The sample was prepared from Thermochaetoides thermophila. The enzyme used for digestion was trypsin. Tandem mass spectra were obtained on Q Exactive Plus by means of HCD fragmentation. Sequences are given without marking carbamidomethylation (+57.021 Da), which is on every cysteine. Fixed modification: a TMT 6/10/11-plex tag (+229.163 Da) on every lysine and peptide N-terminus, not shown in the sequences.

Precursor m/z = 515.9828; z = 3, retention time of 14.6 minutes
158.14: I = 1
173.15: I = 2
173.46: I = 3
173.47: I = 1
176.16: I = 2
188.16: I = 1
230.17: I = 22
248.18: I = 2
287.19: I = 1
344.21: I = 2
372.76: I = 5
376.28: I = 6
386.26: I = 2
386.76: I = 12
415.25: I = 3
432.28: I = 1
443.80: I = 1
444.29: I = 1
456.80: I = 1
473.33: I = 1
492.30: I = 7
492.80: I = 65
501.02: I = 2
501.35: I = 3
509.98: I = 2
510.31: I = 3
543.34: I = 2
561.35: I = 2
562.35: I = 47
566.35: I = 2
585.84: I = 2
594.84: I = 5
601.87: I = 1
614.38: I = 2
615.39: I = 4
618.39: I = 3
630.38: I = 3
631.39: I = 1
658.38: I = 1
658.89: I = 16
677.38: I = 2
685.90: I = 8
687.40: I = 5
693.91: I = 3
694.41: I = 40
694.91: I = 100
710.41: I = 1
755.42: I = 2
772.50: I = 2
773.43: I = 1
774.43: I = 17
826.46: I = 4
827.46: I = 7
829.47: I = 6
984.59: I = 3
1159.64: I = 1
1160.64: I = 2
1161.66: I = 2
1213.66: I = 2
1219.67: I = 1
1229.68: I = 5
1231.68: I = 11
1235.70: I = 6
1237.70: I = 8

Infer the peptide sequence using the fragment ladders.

Neutral mass 1544.927 Da (precursor m/z 515.9828, 3+).

y-ion series, C-terminus onward, starting at 19.018 (water plus a proton):
y1 376.28: +357.26 = K(+229.16)
y2 562.35: +186.07 = W
y3 677.38: +115.03 = D
y4 774.43: +97.05 = P
Gap between the last y ion and the whole peptide (MH+): 771.50 = a gap that this step does not resolve

b ladder as read from the N-terminus, with a proton (1.007) as the base:
b1 287.19: +286.18 = G with the terminal +229.16
b2 344.21: +57.02 = G
b3 415.25: +71.04 = A
b4 772.50: +357.25 = K(+229.16)
b6 984.59: +212.09 = tentatively D + P, order unknown
From: last b ion; to: whole peptide (MH+ - H2O); difference: 543.33 = tentatively K(+229.16) + W, order unknown

Sequence matched: GGAKPDWK (theoretical mass 1544.928 Da).

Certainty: confident
Fragment assignments:
mz,ion
230.17,cleaved tag
287.19,b1
344.21,b2
376.28,y1
386.76,b4++
415.25,b3
492.80,b6++
509.98,parent-H2O+++
510.31,parent-H2O+++ isotope
562.35,y2
566.35,y5++
585.84,b7++
601.87,y6++
630.38,y7++
677.38,y3
772.50,b4
774.43,y4
984.59,b6